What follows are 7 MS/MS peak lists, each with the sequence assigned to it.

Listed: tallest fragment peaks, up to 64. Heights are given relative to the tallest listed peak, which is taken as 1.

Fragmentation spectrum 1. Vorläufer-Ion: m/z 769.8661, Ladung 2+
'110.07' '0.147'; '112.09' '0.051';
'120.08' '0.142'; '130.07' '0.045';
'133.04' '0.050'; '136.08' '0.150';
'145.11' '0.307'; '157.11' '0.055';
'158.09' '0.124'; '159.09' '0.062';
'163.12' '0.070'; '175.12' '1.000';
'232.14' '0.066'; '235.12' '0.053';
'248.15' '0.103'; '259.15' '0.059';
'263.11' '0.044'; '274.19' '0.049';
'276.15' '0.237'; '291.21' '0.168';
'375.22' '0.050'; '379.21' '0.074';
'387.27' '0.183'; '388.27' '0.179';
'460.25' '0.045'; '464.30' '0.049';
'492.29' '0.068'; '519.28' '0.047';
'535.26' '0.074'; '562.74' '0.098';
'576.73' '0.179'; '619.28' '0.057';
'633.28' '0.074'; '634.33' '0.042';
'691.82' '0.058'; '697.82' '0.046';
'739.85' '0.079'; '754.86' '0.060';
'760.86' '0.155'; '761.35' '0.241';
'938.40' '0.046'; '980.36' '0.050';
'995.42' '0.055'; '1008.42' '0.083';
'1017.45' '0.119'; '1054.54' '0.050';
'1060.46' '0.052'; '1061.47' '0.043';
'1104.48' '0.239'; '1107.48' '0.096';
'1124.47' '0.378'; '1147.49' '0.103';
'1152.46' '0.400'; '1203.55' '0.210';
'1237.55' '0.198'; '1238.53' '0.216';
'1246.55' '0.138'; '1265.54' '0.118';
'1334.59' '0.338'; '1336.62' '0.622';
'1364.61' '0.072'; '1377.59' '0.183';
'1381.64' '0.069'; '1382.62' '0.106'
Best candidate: (+144.10)-MVSGMYMGELVR and a sodium ion in place of a proton (+21.982 Da), position not fixed by the fragments
Confidence: probable
Runners-up: none in contention
Ions assigned:
| m/z | ion |
|---|---|
| 112.09 | imm(R-NH3) |
| 136.08 | imm(Y) |
| 145.11 | cleaved tag |
| 157.11 | y1-H2O |
| 158.09 | y1-NH3 |
| 175.12 | y1 |
| 248.15 | a1 |
| 274.19 | y2 |
| 276.15 | b1 |
| 375.22 | b2 |
| 387.27 | y3 |
| 519.28 | b4 |
| 760.86 | prec-H2O^2+ |
| 761.35 | prec-NH3^2+ |
| 1060.46 | y9-NH3 |
| 1124.47 | a9 |
| 1147.49 | y10-NH3 |
| 1152.46 | b9 |
| 1237.55 | a10 |
| 1246.55 | y11-NH3 |
| 1265.54 | b10 |
| 1336.62 | a11 |
| 1364.61 | b11 |

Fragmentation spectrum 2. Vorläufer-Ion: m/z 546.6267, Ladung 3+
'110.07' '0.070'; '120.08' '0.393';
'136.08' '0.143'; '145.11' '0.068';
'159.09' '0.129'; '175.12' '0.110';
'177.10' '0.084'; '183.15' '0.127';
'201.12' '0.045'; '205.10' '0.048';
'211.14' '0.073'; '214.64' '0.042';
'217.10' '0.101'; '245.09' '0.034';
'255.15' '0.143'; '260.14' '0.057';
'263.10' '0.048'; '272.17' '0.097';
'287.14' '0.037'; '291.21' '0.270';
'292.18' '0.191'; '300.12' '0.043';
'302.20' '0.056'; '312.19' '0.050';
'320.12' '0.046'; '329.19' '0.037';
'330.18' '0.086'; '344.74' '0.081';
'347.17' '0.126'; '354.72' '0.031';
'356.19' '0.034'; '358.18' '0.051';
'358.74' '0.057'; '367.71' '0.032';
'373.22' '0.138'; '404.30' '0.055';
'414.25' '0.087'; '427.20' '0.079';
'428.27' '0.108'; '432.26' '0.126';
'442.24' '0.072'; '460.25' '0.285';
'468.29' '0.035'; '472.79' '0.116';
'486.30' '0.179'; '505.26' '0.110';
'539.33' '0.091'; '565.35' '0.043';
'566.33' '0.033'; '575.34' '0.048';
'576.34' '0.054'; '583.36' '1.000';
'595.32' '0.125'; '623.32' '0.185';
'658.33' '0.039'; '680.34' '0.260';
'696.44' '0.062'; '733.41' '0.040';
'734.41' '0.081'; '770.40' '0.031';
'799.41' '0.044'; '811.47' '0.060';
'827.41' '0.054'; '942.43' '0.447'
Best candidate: (+144.10)-N(+0.98)SLYGFDIPLTPR
Confidence: confident
Runners-up: none in contention
Ions assigned:
| m/z | ion |
|---|---|
| 120.08 | imm(F) |
| 136.08 | imm(Y) |
| 145.11 | cleaved tag |
| 175.12 | y1 |
| 177.10 | GF-CO internal |
| 183.15 | IP-CO internal |
| 201.12 | SL internal |
| 205.10 | GF internal |
| 211.14 | IP internal |
| 255.15 | y2-NH3 |
| 260.14 | b1 |
| 263.10 | FD internal |
| 272.17 | y2 |
| 292.18 | y5^2+ |
| 312.19 | PLT internal |
| 320.12 | GFD internal |
| 347.17 | b2 |
| 356.19 | y3-NH3 |
| 373.22 | y3 |
| 432.26 | a3 |
| 442.24 | b3-H2O |
| 460.25 | b3 |
| 468.29 | y4-H2O |
| 486.30 | y4 |
| 565.35 | y5-H2O |
| 566.33 | y5-NH3 |
| 583.36 | y5 |
| 595.32 | a4 |
| 623.32 | b4 |
| 680.34 | b5 |
| 696.44 | y6 |
| 799.41 | a6 |
| 811.47 | y7 |
| 827.41 | b6 |
| 942.43 | b7 |

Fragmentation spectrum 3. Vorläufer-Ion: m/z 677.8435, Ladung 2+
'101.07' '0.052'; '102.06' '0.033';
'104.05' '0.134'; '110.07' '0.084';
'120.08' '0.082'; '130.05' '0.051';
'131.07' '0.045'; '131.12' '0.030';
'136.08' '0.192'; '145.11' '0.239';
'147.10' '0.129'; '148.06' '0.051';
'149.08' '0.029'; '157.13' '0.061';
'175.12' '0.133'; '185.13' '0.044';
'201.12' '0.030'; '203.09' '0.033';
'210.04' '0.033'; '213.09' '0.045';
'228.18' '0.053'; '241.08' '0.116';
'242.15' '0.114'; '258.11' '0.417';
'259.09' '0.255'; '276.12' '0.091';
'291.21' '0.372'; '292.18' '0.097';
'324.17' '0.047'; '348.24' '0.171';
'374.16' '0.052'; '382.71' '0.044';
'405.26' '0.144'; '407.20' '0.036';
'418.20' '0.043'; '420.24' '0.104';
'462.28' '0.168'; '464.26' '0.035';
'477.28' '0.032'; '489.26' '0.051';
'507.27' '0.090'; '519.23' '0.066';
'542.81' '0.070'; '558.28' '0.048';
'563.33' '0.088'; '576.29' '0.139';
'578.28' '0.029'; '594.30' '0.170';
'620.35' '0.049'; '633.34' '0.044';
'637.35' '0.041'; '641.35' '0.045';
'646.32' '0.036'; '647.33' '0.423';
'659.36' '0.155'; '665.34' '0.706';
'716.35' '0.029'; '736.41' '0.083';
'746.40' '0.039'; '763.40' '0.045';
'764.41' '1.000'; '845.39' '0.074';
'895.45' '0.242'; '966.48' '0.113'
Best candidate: (+144.10)-FQSSAVMALQE
Confidence: confident
Runners-up: none in contention
Ions assigned:
| m/z | ion |
|---|---|
| 101.07 | imm(Q) |
| 102.06 | imm(E) |
| 104.05 | imm(M) |
| 120.08 | imm(F) |
| 130.05 | y1-H2O |
| 145.11 | cleaved tag |
| 148.06 | y1 |
| 157.13 | AL-CO internal |
| 185.13 | AL internal |
| 203.09 | MA internal |
| 242.15 | LQ internal |
| 258.11 | y2-H2O |
| 259.09 | y2-NH3 |
| 276.12 | y2 |
| 292.18 | b1 |
| 420.24 | b2 |
| 489.26 | b3-H2O |
| 507.27 | b3 |
| 576.29 | b4-H2O |
| 594.30 | b4 |
| 637.35 | a5 |
| 647.33 | b5-H2O |
| 665.34 | b5 |
| 736.41 | a6 |
| 746.40 | b6-H2O |
| 764.41 | b6 |
| 895.45 | b7 |
| 966.48 | b8 |

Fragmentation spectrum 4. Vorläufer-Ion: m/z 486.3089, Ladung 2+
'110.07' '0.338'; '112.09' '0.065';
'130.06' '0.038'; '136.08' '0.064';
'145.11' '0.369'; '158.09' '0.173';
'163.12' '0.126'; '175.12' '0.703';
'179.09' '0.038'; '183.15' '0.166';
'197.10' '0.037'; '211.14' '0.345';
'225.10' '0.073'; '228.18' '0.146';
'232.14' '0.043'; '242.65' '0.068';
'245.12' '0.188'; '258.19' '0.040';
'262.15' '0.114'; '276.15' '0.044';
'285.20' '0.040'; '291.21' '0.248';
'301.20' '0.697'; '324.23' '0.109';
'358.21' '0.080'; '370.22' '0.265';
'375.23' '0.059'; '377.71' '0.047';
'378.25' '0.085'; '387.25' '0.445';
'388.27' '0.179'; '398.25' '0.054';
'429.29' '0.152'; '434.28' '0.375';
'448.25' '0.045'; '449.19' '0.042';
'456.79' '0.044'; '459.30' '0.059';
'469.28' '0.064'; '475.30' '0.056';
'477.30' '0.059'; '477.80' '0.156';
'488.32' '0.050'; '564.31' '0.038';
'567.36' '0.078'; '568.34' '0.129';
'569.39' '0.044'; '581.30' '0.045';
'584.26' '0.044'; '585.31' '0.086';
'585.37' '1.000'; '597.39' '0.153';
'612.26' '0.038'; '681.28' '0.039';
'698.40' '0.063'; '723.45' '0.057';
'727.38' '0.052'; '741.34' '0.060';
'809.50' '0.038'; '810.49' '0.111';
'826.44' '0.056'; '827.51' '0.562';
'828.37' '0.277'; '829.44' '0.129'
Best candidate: NK(+144.10)PLISR
Confidence: confident
Runners-up: none in contention
Ions assigned:
| m/z | ion |
|---|---|
| 112.09 | imm(R-NH3) |
| 145.11 | cleaved tag |
| 158.09 | y1-NH3 |
| 175.12 | y1 |
| 245.12 | y2-NH3 |
| 262.15 | y2 |
| 324.23 | PLI internal |
| 358.21 | y3-NH3 |
| 370.22 | b2-NH3 |
| 375.23 | y3 |
| 387.25 | b2 |
| 429.29 | y6^2+ |
| 477.30 | prec-H2O^2+ |
| 477.80 | prec-NH3^2+ |
| 488.32 | y4 |
| 567.36 | y5-H2O |
| 568.34 | y5-NH3 |
| 569.39 | a4 |
| 585.37 | y5 |
| 597.39 | b4 |

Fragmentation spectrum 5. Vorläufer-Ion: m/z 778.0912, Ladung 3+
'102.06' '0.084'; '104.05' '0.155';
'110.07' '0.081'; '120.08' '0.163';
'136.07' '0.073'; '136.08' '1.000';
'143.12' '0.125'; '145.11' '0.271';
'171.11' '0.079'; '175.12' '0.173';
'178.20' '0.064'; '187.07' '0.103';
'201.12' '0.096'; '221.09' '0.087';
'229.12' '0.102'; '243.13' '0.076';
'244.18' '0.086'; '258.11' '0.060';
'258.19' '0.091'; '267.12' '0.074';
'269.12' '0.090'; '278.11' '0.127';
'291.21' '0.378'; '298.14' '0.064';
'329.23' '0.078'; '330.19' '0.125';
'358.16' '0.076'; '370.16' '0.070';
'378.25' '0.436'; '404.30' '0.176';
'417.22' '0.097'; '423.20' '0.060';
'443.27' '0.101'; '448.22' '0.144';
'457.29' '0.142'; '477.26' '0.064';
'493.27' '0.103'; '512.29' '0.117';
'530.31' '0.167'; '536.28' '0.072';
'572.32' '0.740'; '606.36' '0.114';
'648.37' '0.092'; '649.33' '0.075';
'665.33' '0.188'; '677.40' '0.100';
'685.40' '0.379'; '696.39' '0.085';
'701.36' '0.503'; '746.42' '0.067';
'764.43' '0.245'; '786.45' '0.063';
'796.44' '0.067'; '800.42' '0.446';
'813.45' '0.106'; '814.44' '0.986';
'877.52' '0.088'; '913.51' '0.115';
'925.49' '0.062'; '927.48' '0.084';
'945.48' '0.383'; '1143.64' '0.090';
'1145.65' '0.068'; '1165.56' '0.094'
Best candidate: (+144.10)-GQSLPSVMGSVPEGVLEDIK(+144.10) isolated at M+2
Confidence: probable
Runners-up: none in contention
Ions assigned:
| m/z | ion |
|---|---|
| 102.06 | imm(E) |
| 104.05 | imm(M) |
| 145.11 | cleaved tag |
| 291.21 | y1 |
| 330.19 | b2 |
| 358.16 | LED internal |
| 404.30 | y2 |
| 417.22 | b3 |
| 512.29 | b4-H2O |
| 530.31 | b4 |
| 572.32 | y9^2+ |
| 648.37 | y4 |
| 696.39 | b6-H2O |
| 796.44 | b7-NH3 |
| 800.42 | y14-NH3^2+ |
| 813.45 | b7 |
| 927.48 | b8-NH3 |
| 1143.64 | y9 |

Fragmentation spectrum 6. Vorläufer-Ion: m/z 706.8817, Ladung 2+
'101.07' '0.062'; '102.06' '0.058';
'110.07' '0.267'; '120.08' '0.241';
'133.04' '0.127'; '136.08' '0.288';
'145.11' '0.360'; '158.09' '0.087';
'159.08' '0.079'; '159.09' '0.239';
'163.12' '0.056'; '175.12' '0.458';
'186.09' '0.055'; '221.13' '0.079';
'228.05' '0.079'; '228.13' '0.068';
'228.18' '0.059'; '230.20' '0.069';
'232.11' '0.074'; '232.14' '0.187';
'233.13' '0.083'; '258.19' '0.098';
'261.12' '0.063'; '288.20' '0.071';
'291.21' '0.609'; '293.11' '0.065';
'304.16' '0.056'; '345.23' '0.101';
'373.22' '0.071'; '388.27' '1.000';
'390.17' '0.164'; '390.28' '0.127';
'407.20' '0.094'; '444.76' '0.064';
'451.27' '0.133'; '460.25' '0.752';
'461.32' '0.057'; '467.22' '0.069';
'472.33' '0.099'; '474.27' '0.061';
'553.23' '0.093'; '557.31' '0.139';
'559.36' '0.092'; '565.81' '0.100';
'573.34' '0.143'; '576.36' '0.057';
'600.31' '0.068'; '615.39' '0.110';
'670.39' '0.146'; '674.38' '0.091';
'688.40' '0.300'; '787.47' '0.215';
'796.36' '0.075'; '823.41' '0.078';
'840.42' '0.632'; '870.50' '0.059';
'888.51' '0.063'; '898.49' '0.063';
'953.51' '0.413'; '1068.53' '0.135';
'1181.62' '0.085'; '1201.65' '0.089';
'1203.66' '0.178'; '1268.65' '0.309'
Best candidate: (+144.10)-SLDIPYEYLR
Confidence: confident
Runners-up: none in contention
Ions assigned:
| m/z | ion |
|---|---|
| 102.06 | imm(E) |
| 136.08 | imm(Y) |
| 145.11 | cleaved tag |
| 158.09 | y1-NH3 |
| 175.12 | y1 |
| 232.14 | b1 |
| 288.20 | y2 |
| 345.23 | b2 |
| 390.17 | PYE internal |
| 451.27 | y3 |
| 460.25 | b3 |
| 553.23 | PYEY internal |
| 573.34 | b4 |
| 670.39 | b5 |
| 823.41 | y6-NH3 |
| 840.42 | y6 |
| 953.51 | y7 |
| 1068.53 | y8 |
| 1181.62 | y9 |

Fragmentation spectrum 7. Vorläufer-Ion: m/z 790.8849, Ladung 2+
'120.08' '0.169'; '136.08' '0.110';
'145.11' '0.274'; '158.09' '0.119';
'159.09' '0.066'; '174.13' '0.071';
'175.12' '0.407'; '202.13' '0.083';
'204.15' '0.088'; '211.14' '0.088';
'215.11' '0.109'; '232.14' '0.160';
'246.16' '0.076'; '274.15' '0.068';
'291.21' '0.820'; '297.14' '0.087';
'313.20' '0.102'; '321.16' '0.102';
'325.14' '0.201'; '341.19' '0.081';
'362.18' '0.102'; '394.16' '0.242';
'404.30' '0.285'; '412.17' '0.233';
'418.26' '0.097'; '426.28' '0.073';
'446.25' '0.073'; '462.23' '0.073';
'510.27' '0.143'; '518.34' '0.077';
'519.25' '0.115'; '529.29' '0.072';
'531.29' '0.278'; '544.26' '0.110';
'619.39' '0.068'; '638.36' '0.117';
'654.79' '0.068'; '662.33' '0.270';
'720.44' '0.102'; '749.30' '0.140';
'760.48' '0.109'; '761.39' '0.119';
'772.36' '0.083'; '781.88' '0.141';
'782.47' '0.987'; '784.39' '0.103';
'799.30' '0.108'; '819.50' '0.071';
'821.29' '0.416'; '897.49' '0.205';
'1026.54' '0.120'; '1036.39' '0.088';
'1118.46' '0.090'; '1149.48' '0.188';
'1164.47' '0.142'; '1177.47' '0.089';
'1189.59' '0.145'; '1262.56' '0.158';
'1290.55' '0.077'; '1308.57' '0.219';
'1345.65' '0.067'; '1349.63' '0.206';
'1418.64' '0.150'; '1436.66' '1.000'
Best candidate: (+144.10)-SC(+57.02)YEDGWLIK(+144.10) with a sodium ion in place of a proton (+21.982 Da) (unlocalised)
Confidence: probable
Runners-up: none in contention
Ions assigned:
| m/z | ion |
|---|---|
| 136.08 | imm(Y) |
| 145.11 | cleaved tag |
| 159.09 | imm(W) |
| 204.15 | a1 |
| 232.14 | b1 |
| 291.21 | y1 |
| 404.30 | y2 |
| 760.48 | y5 |
| 781.88 | prec-H2O^2+ |
| 821.29 | b5 |
| 1026.54 | y7 |
| 1149.48 | a8 |
| 1177.47 | b8 |
| 1189.59 | y8 |
| 1262.56 | a9 |
| 1290.55 | b9 |
| 1349.63 | y9 |

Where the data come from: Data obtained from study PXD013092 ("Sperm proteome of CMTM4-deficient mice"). Species of origin: Mus musculus. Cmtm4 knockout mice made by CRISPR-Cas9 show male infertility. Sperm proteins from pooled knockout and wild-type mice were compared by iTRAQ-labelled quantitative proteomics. Recorded for this sample: material: sperm; itraq mix: Cmtm4 knockout and wild type. Enzyme: trypsin. Instrument = Q Exactive.